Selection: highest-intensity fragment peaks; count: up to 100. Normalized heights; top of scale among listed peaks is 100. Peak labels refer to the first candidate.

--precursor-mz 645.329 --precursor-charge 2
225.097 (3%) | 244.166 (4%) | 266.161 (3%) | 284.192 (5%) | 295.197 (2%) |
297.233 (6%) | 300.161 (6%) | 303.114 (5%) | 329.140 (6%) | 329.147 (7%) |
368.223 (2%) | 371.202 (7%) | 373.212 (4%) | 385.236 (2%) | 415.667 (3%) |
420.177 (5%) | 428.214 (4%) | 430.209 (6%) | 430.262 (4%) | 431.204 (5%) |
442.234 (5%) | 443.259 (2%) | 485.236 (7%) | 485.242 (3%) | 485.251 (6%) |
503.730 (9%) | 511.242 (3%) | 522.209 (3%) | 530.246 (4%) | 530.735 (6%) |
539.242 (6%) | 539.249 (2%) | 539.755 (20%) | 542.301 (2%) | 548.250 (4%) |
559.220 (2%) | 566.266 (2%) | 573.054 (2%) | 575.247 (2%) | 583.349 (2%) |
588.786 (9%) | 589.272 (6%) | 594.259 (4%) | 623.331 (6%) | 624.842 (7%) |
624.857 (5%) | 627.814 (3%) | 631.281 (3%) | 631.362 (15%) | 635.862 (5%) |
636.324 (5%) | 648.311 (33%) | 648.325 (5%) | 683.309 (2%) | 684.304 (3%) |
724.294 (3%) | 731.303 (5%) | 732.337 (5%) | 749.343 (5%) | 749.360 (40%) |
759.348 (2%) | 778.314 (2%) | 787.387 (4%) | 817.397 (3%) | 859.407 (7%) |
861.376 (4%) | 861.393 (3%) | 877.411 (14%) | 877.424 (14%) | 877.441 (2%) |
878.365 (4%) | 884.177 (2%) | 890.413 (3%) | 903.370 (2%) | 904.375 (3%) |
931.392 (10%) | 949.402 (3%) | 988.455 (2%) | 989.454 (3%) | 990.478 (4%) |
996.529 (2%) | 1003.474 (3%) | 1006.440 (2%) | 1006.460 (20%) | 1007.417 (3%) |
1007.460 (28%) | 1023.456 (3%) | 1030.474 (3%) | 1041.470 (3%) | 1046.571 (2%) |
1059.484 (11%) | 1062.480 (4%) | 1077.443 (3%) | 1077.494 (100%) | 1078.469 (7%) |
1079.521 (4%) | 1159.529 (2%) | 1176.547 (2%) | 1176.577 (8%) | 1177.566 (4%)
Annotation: 371.202 [y3], 485.251 [y4], 648.311 [y5], 749.360 [y6], 877.411 [y7], 1006.460 [y8], 503.730 [y8++], 1077.494 [y9], 539.249 [y9++], 1176.577 [y10], 588.786 [y10++], 284.192 [b3], 266.161 [y2-H2O], 631.281 [y5-NH3], 732.337 [y6-NH3], 859.407 [y7-H2O], 430.209 [y7-H2O++], 1059.484 [y9-H2O], 530.246 [y9-H2O++], 530.735 [y9-NH3++], 1159.529 [y10-NH3], 787.387 [b7-H2O], 988.455 [b9-H2O], 989.454 [b9-NH3], 636.324 [parent-H2O++], 225.097 [SH internal], 329.147 [AEQ internal], 428.214 [VAEQ internal]
Candidate: IVAEQTYNSHK
How sure: almost certain
Runners-up: none
Formula: C56H88N16O19
Calculated monoisotopic mass: 1288.6412 Da
Intensity explained: 50%
Bond coverage: 8 of 10
Observed mass: 1288.643 Da

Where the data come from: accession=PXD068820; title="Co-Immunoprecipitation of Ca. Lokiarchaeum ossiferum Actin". The sample is from Candidatus Lokiarchaeum ossiferum. Conditions of this sample: material: formaldehyde-crosslinked cell lysate; treatment: anti-Lokiactin antibody pull-down; extract: immunoprecipitation, on-bead digest. Digested with trypsin. The experiment used timsTOF HT as its mass spectrometer.